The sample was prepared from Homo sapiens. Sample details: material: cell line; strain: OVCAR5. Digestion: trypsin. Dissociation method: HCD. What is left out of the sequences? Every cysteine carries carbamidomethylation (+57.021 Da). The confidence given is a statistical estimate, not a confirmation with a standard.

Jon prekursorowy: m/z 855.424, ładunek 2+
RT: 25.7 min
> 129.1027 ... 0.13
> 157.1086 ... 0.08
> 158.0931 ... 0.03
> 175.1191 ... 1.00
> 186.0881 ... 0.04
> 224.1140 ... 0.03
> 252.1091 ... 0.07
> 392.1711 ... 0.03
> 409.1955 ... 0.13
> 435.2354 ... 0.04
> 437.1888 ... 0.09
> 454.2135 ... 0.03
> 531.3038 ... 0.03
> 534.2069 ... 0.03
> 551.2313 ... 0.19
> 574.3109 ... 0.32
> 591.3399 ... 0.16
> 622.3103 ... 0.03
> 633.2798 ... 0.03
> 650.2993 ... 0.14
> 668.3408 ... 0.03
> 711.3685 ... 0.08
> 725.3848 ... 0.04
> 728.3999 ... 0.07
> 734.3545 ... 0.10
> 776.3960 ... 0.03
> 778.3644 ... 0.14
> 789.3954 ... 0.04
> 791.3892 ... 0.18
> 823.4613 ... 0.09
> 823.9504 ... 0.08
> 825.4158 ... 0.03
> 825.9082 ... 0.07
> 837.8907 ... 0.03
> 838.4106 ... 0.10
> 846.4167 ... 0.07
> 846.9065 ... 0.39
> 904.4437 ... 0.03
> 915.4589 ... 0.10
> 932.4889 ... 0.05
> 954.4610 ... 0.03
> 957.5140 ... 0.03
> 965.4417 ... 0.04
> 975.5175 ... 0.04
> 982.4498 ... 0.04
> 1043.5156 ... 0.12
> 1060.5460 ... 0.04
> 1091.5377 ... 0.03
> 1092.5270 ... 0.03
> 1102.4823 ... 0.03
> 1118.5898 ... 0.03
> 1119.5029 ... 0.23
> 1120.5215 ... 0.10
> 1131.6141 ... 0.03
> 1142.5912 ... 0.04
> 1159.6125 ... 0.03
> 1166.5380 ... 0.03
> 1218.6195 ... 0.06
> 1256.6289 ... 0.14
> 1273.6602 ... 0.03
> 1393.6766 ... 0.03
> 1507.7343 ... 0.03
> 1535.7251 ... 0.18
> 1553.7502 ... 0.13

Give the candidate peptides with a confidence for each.
GQNHNVQGFHPYRR (near certain)

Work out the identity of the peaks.
157.1086: y1-H2O, 158.0931: a2, 175.1191: y1, 186.0881: b2, 224.1140: internal NH-CO, 252.1091: internal NH, 409.1955: b8-H2O²⁺, 437.1888: b4, 534.2069: b5-NH3, 551.2313: b5, 574.3109: y4-NH3, 591.3399: y4, 622.3103: a6, 633.2798: b6-NH3, 650.2993: b6, 711.3685: y5-NH3, 728.3999: y5, 778.3644: b7, 846.4167: precursor-H2O²⁺, 846.9065: precursor-NH3²⁺, 915.4589: y7-NH3, 932.4889: y7, 954.4610: a9, 982.4498: b9, 1043.5156: y8-NH3, 1060.5460: y8, 1102.4823: b10-NH3, 1119.5029: b10, 1142.5912: y9-NH3, 1159.6125: y9, 1256.6289: y10-NH3, 1273.6602: y10, 1393.6766: y11-NH3, 1507.7343: y12-NH3, 1535.7251: b13